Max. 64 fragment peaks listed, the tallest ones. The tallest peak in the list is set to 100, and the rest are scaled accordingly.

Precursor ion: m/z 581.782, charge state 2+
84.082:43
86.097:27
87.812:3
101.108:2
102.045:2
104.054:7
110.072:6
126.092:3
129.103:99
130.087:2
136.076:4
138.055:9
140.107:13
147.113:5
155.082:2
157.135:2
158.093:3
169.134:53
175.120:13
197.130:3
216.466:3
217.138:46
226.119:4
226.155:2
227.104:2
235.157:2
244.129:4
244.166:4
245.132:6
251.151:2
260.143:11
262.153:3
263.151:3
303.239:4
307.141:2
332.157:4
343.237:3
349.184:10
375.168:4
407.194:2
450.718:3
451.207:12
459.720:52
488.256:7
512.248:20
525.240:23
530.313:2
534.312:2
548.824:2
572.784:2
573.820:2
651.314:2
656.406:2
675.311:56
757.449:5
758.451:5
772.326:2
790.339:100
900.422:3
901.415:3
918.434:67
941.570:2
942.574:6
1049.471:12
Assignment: LMKDYYSSR, probability 99%
PTMs: none | Molecular formula: C51H79N13O16S | Calculated mass: 1161.5488 Da | Intensity explained: 68% | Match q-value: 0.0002 | Protein: Protein CMSS1 (CMSS1, Q9BQ75) | Protein's organism: Homo sapiens | Measured neutral mass: 1161.549 Da
Marked peaks:
84.082: imm K-NH3
86.097: imm L/I
101.108: imm K
104.054: imm M
136.076: imm Y
158.093: y1-NH3
175.120: y1
217.138: a2
244.129: KD internal
245.132: b2
260.143: MK internal
262.153: y2
332.157: y3-NH3
349.184: y3
375.168: MKD internal
407.194: KDY internal
450.718: y7-H2O++
451.207: b7++
459.720: y7++
488.256: b4
512.248: y4
525.240: y8++
572.784: parent-H2O++
651.314: b5
675.311: y5
772.326: y6-H2O
790.339: y6
900.422: y7-H2O
901.415: b7
918.434: y7
1049.471: y8

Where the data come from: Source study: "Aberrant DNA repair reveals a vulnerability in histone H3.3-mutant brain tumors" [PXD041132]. Source species: Homo sapiens. Conditions of this sample: strain: U2OS; material: cells (histone gel bands from total extract). The digestion used trypsin. Acquisition: HCD on Q Exactive HF.